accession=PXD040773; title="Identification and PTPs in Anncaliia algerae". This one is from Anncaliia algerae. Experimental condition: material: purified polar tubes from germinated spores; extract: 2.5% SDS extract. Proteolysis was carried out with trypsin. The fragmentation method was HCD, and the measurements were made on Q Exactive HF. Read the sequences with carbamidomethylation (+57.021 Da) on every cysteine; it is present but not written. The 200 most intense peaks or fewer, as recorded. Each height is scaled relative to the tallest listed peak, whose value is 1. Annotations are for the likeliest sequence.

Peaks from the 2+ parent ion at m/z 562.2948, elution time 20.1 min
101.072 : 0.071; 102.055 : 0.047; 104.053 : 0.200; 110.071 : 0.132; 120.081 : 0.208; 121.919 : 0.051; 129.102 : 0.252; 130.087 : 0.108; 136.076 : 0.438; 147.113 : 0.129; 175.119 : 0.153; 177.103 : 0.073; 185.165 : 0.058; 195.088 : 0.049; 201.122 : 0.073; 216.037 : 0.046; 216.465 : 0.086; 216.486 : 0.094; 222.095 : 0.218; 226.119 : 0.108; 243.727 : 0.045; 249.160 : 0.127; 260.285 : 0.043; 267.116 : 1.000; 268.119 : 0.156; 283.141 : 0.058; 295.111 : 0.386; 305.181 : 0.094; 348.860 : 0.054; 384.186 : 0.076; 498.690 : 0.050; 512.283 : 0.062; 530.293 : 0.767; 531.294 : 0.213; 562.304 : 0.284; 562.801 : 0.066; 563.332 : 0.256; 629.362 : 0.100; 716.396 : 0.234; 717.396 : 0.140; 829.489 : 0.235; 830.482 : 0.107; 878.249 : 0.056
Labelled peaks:
y1 +K: 147.11
y3 +GT: 305.18
y5 +PQ: 530.29
y6 +V: 629.36
y7 +S: 716.40
y8 +I: 829.49
b2 +MY: 295.11
y1-H2O: 129.10
y1-NH3: 130.09
y5-H2O: 512.28
a2: 267.12
IS internal: 201.12
PQ internal: 226.12
PQG internal: 283.14
PQGT internal: 384.19
Q immonium: 101.07
M immonium: 104.05
Y immonium: 136.08
a2 iso1: 268.12
y5 iso1: 531.29
y7 iso1: 717.40
Best hit: MYISVPQGTK
ID confidence: 99%
Other contenders: nothing close
Theoretical neutral mass: 1122.5743 Da | Mass error: +0.6 ppm | Share of listed intensity explained: 68% | Cleavages seen: 6 of 9 | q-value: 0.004 | Taxon: Anncaliia algerae | Measured neutral mass: 1122.575 Da | Specificity: one end was not made by the enzyme